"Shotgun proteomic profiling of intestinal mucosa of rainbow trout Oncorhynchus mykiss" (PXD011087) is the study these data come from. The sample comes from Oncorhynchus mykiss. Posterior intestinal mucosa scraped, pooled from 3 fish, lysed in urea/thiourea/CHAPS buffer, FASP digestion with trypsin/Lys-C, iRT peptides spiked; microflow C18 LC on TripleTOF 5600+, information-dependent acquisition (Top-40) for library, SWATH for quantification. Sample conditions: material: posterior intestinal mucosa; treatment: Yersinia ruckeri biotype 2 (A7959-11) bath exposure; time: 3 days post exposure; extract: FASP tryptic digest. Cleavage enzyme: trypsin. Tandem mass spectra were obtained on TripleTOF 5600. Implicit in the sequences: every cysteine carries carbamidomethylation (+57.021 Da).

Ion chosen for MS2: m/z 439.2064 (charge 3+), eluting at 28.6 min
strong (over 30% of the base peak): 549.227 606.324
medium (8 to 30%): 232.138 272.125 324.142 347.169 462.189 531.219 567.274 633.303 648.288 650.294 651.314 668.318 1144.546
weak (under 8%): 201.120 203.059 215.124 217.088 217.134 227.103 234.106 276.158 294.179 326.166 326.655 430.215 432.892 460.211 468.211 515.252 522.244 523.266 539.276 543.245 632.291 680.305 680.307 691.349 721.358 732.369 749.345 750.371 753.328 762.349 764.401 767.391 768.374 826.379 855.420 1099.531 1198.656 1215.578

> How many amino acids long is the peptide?
It contains 12 residues.

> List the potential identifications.
WHSGVTVSDDGR (99%)

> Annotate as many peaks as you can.
| m/z | ion |
|---|---|
| 232.138 | y2 |
| 324.142 | b2 |
| 347.169 | y3 |
| 462.189 | y4 |
| 531.219 | y5-18 |
| 539.276 | a5 |
| 549.227 | y5 |
| 567.274 | b5 |
| 648.288 | y6 |
| 650.294 | b6-18 |
| 668.318 | b6 |
| 749.345 | y7 |
| 767.391 | b7 |

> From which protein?
Prolyl endopeptidase (A0A8C7U7D9), residues 253 to 264 (other genes whose proteins hold it: 8).

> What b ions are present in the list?
b2, b5, b6 and b7.

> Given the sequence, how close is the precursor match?
The calculated m/z is 439.2057, so the error is +1.6 ppm.